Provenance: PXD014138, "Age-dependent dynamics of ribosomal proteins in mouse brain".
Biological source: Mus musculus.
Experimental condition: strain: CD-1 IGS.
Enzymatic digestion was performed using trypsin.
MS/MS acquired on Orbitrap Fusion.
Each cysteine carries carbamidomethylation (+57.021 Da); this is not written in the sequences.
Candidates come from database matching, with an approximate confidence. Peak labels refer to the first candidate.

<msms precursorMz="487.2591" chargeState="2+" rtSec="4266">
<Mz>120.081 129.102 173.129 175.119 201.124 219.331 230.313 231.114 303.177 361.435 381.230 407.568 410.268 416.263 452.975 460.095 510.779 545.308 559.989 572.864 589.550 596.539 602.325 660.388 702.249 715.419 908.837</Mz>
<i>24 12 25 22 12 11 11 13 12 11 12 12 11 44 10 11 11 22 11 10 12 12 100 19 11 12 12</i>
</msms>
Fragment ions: 175.119 is y1 +R, 303.177 is y2 +Q, 416.263 is y3 +L, 545.308 is y4 +E, 602.325 is y5 +G, 715.419 is y6 +L, 231.114 is a2, 120.081 is immonium F
Best match: (-17.03)-QFLGELQR [99%]
Calculated monoisotopic mass: 972.5029 Da
Mass error: +0.8 ppm
Backbone bonds with an ion: 6 of 7
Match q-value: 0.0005
Protein: Nesprin-1 (Syne1, Q6ZWR6)
Species: Mus musculus
Precursor neutral mass: 972.504 Da
Order not shown by the fragments: Q1-F2